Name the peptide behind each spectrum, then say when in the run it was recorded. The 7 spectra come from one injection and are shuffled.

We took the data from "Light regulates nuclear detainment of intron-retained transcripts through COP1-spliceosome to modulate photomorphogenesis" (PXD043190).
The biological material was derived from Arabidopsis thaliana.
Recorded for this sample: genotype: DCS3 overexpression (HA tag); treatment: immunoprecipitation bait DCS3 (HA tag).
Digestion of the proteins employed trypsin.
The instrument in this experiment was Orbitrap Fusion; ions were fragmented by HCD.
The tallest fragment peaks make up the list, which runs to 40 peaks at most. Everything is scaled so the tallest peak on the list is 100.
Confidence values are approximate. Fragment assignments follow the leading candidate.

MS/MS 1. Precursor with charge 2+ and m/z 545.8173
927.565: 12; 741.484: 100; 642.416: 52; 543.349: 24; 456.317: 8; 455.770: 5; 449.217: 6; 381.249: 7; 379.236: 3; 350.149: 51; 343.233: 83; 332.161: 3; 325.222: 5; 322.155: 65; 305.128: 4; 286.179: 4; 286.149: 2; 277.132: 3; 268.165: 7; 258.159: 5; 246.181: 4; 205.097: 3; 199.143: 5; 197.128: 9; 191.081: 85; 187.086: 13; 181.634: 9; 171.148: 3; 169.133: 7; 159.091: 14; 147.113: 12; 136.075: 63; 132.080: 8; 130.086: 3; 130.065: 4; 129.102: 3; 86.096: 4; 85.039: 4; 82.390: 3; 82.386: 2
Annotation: 86.10: immonium L/I | 129.10: y1-18 | 130.09: y1-17 | 136.08: immonium Y | 147.11: y1 | 159.09: immonium W | 169.13: int(PV-28) | 171.15: int(VV-28) | 197.13: int(PV) | 199.14: int(VV) | 246.18: y2 | 322.16: a2 | 325.22: y3-18 | 343.23: y3 | 350.15: b2 | 449.22: b3 | 455.77: y8-17^2 | 456.32: y4 | 543.35: y5 | 642.42: y6 | 741.48: y7 | 927.57: y8
Possible sequences:
* YWVVSLPVK [99%]
RT (min): 92.9

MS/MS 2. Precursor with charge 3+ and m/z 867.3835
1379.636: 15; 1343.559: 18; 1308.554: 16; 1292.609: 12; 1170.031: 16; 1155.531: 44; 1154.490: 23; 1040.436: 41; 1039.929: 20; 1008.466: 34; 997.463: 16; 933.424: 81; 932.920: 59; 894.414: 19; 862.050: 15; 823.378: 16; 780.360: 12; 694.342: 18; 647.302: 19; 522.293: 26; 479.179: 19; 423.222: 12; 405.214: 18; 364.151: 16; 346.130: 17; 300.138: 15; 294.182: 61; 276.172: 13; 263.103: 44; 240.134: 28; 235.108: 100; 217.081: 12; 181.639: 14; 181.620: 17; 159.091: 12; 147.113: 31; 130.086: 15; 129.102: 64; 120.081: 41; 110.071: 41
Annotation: 110.07: immonium H | 120.08: immonium F | 129.10: y1-18 | 130.09: y1-17 | 147.11: y1 | 159.09: immonium W | 217.08: int(TD) | 235.11: a2 | 263.10: b2 | 276.17: y2-18 | 294.18: y2 | 300.14: int(PMA) | 364.15: b3 | 405.21: y3-18 | 423.22: y3 | 479.18: b4 | 522.29: y4 | 694.34: y6 | 823.38: y7 | 894.41: y8 | 932.92: y16^2 | 933.42: y16^2 13C | 1008.47: y9 | 1039.93: b18^2 | 1040.44: b18^2 13C | 1155.53: y10 | 1308.55: b11 | 1379.64: y12
Possible sequences:
* DFTDEKPMAWSHFNAEGDVEFK [99%]
RT (min): 91.4

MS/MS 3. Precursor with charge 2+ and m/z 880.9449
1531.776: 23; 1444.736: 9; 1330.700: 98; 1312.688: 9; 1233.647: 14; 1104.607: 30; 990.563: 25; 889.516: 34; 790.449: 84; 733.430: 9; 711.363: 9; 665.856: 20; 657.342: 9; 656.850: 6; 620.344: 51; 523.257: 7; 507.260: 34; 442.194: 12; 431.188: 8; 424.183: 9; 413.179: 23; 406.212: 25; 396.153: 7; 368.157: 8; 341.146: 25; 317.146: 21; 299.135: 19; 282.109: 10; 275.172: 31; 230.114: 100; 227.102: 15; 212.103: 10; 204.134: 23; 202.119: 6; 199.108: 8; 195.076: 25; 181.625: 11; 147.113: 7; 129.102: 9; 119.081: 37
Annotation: 129.10: y1-18 | 147.11: y1 | 199.11: int(PE-28) | 202.12: a2 | 204.13: y2 | 212.10: b2-18 | 227.10: int(PE) | 230.11: b2 | 275.17: y3 | 299.14: b3-18 | 317.15: b3 | 341.15: int(NPE) | 406.21: y4 | 413.18: b4-18 | 431.19: b4 | 442.19: int(PENT) | 507.26: y5 | 620.34: y6 | 656.85: y13-18^2 | 657.34: y13-17^2 | 665.86: y13^2 | 733.43: y7 | 790.45: y8 | 889.52: y9 | 990.56: y10 | 1104.61: y11 | 1233.65: y12 | 1312.69: y13-18 | 1330.70: y13 | 1444.74: y14 | 1531.78: y15
Possible sequences:
* TQSNPENTVGILTMAGK [99%]
RT (min): 77.8

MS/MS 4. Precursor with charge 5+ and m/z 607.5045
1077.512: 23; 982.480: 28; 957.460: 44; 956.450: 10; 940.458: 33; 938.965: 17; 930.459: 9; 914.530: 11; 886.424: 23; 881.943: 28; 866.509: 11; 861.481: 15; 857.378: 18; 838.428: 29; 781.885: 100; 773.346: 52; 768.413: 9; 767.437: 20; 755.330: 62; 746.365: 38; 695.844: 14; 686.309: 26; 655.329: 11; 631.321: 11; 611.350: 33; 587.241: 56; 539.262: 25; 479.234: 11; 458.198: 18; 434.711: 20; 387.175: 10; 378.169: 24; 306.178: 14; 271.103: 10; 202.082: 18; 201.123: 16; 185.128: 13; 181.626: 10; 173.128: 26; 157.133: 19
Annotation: 157.13: int(LA-28) | 173.13: int(SL-28) | 185.13: int(LA) | 201.12: int(SL) | 202.08: int(SN) | 378.17: b7-18^2 | 387.18: b7^2 | 434.71: b8-18^2 | 458.20: b4 | 479.23: b9^2 | 539.26: y9^2 | 587.24: b5 | 631.32: y11^2 | 655.33: y5 | 686.31: b6 | 695.84: y12^2 | 746.37: y13^2 | 755.33: b7-18 | 768.41: y6 | 773.35: b7 | 781.89: y14^2 | 838.43: y15^2 | 881.94: y16^2 | 886.42: b8 | 930.46: y17-17^2 | 938.97: y17^2 | 940.46: y8 | 957.46: b9 | 982.48: y18^2 | 1077.51: y9
Possible sequences:
* RDADEVSLALSNSIATEALHGDISQHQR [99%]
RT (min): 90.2

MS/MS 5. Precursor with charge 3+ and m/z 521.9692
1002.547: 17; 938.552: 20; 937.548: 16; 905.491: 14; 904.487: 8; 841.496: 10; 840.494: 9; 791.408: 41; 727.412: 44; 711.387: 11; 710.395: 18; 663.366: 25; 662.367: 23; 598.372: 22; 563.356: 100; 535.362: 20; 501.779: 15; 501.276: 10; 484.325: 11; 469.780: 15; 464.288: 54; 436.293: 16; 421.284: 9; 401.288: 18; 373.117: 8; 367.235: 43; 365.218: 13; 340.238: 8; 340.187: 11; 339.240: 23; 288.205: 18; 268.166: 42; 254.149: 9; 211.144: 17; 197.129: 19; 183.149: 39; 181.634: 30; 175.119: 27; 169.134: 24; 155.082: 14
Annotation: 155.08: int(PG) | 169.13: a2 | 175.12: y1 | 183.15: int(LP-28) | 197.13: b2 | 211.14: int(LP) | 254.15: b3 | 268.17: int(PGL) | 288.21: y2 | 339.24: a4 | 340.19: int(PIE) | 365.22: int(PGLP) | 367.24: b4 | 401.29: y3 | 436.29: a5 | 464.29: b5 | 484.33: y4-64 | 501.28: y8^2 | 535.36: a6 | 563.36: b6 | 598.37: y5-64 | 662.37: y5 | 727.41: y6-64 | 791.41: y6 | 840.49: y7-64 | 841.50: y7-64 13C | 904.49: y7 | 937.55: y8-64
Possible sequences:
* VPGLPVPIENM(+15.99)ILR [99%]
RT (min): 100.9

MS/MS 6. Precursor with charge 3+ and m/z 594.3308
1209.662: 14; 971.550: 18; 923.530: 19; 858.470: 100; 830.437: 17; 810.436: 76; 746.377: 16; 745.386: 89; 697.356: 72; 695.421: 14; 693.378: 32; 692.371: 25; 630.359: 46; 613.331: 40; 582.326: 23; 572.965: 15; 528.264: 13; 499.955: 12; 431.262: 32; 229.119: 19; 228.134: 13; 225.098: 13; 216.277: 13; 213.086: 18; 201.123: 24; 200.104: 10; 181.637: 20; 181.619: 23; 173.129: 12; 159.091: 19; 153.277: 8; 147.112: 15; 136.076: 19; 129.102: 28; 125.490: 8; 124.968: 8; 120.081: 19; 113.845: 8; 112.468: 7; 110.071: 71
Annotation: 129.10: y1-18 | 147.11: y1 | 200.10: int(AQ) | 201.12: a2 | 228.13: int(NL) | 229.12: b2 | 431.26: y4 | 613.33: y6-17 | 630.36: y6 | 697.36: b6 | 745.39: y7 | 810.44: b7 | 858.47: y8 | 923.53: b8 | 971.55: y9
Possible sequences:
* DLKPENLLLDAQGNLK [99%]
RT (min): 93.2

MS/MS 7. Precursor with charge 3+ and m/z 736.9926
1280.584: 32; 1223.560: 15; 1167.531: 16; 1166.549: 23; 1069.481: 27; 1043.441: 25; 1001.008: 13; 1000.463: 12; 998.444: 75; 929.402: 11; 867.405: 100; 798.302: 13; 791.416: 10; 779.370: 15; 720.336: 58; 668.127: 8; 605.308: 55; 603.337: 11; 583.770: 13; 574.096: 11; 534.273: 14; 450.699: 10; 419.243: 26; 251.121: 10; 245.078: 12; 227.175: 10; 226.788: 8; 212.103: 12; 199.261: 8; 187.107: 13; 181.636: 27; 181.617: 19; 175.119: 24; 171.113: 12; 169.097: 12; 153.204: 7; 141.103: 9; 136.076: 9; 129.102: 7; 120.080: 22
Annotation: 120.08: immonium F | 141.10: int(PA-28) | 169.10: int(PA) | 171.11: int(GI) | 175.12: y1 | 212.10: int(GGP) | 245.08: b2 | 419.24: y3 | 534.27: y4 | 583.77: y10^2 | 605.31: y5 | 720.34: y6 | 798.30: b11-18 | 867.41: y7 | 929.40: b12 | 998.44: y8 | 1043.44: b14 | 1069.48: y9 | 1166.55: y10 | 1223.56: y11 | 1280.58: y12
Possible sequences:
* DETGAGGGGGGIGGPAMFDADIMR [99%]
RT (min): 98.8